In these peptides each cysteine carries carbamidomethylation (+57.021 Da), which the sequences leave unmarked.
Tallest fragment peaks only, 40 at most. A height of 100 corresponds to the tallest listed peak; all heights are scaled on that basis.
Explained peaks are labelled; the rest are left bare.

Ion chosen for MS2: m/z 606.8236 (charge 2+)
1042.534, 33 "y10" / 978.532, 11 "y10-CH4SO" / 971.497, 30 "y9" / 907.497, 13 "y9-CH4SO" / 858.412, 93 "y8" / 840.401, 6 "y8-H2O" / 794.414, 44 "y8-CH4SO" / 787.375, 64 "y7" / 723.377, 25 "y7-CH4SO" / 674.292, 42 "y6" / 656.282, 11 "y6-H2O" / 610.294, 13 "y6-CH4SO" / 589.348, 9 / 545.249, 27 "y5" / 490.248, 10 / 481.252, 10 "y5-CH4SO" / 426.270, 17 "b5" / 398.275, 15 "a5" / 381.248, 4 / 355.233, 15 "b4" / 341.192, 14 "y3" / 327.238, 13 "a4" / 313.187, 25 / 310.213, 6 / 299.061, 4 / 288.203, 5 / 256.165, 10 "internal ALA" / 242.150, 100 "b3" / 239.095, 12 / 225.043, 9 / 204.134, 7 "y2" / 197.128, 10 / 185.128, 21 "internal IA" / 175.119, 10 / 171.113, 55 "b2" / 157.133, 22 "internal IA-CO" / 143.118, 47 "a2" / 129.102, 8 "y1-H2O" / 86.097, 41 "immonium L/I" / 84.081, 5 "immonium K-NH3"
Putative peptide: GIALAIEGM[Oxidation]HGK, 0.99
Modified residues: oxidation on M9
Formula: C52H89N15O16S
Calculated mass: 1211.6332 Da
Precursor error: -0.5 ppm
Matched intensity: 88%
Bond coverage: 8 of 11
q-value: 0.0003

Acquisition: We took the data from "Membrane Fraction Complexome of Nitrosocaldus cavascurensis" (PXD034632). Derived from Candidatus Nitrosocaldus cavascurensis. Experimental condition: material: cell membrane fraction; medium: freshwater medium with 1 mM ammonium chloride and 1 mM pyruvate; setting: bioreactor batch culture at 68 °C, pH 7.0; extract: n-dodecyl-beta-D-maltoside solubilized membrane proteins, blue-native PAGE gel bands. Protein digestion was performed with trypsin. What were the spectra measured on? Q Exactive HF. Charge deconvolution was applied to those fragments whose charge was readable.